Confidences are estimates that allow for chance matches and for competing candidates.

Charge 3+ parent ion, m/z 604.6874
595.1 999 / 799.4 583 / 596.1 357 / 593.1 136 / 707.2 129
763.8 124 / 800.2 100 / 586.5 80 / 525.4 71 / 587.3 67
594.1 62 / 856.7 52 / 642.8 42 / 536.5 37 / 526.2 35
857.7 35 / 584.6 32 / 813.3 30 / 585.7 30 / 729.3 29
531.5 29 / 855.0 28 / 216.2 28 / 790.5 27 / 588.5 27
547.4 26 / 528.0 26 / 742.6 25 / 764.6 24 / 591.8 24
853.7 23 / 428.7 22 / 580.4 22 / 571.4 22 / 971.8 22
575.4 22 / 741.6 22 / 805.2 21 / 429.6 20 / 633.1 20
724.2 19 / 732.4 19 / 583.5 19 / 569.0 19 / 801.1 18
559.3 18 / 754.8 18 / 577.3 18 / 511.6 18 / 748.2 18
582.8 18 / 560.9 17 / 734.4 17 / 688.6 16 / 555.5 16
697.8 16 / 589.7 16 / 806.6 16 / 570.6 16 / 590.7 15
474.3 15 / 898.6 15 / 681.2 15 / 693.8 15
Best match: SQAIEVISKPTVLVAEK
Conf.: 99%
Modifications: none
Chemical formula: C81H142N20O26
Precursor mass error: -0.0 ppm
Intensity explained: 26%
Backbone bonds with an ion: 5 of 16
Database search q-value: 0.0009
Protein: D-3-phosphoglycerate dehydrogenase (SELMODRAFT_102593, D8RVU4)
Species: Selaginella moellendorffii
Order taken from the database: S1-Q2, E5-V6, S8-K17
Marked peaks:
536.5	y10^2
593.1	y11^2 +I
707.2	y13^2 +EV
763.8	y14^2 +I
799.4	y15^2 +A
216.2	b2 +SQ

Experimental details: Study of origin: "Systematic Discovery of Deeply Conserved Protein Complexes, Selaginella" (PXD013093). Sample species: Selaginella moellendorffii. The sample: run type: fraction series; material: green tissue; extract: native protein extract, size exclusion chromatography; fraction: SEC fraction 12. enzyme=trypsin. Which instrument? Orbitrap Fusion Lumos. Fragment tolerance: 0.5 m/z.